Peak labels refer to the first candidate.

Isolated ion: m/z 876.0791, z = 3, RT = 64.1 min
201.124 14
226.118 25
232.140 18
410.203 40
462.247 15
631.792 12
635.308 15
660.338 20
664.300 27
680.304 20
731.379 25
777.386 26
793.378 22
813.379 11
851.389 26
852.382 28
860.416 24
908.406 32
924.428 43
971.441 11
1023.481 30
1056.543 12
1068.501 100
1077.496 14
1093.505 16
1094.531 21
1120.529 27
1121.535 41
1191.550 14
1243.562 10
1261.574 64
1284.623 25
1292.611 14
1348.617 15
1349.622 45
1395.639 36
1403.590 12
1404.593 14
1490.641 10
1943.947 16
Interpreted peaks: 660.338 -> b6; 731.379 -> b7; 813.379 -> y6; 971.441 -> y8; 1023.481 -> b9; 1068.501 -> y9; 1093.505 -> b10-NH3; 1395.639 -> b13; 1403.590 -> y12; 1404.593 -> y12 M+1
Top hit: FRDAGLAYESLGDYPSATEC[Carbamidomethyl]YLK
Conf.: 0.90
Chemical formula: C117H172N28O39S | Calculated monoisotopic mass: 2625.2057 Da | Error: +3.7 ppm | Intensity explained: 28% | Bonds covered: 8 of 22 | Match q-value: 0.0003 | Source protein: Elongator complex protein 1 (SMACR_06237, A0A8S8ZUJ7) | Residues: 991-1013

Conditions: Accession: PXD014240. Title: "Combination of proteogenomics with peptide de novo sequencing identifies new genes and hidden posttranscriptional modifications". The sample was taken from Sordaria macrospora. The sample: strain: R19027 (wild type); genotype: wild type; genome: PRJNA391581; material: mycelium; time: 7 days; medium: BMM liquid medium; method: trypsin digestion, pH 8. Digestion was done with trypsin.